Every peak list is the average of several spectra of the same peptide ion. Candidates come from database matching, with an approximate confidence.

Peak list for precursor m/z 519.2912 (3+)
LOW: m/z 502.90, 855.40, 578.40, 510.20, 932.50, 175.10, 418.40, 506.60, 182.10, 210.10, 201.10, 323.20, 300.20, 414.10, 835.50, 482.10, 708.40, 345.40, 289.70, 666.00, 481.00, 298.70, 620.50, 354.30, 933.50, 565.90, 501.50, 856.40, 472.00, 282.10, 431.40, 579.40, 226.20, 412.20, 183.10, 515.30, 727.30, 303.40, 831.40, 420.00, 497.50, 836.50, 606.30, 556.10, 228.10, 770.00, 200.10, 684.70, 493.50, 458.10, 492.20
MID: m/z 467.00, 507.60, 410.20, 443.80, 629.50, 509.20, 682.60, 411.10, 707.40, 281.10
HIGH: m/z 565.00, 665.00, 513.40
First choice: QVAEVPPKEFQKR (prob. 99%)
PTMs: none
Chemical formula: C70H114N20O20
Intensity explained: 73%
Bond coverage: 9 of 12
Taxon: Gallus gallus
Residues the ladder does not order: Q1-V2, V5-P6, Q11-K12
Peak identities:
y1 175.10
y3 431.40
y4 578.40
y4^2+ 289.70
y5 707.40
y5^2+ 354.30
y6 835.50
y6^2+ 418.40
y7 932.50
y7^2+ 467.00
y9^2+ 565.00
y10^2+ 629.50
y11^2+ 665.00
y11^3+ 443.80
b2-H2O 210.10
b3-H2O 281.10
b4-H2O 410.20
b5-H2O 509.20
b12-H2O^2+ 682.60
p-H2O^3+ 513.40
y4 13C 579.40
y5 13C 708.40
y6 13C 836.50
y7 13C 933.50

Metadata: The sample originates from Gallus gallus. Precursors were fragmented using CID. Fragment masses are of low resolution, good to about 0.5 m/z.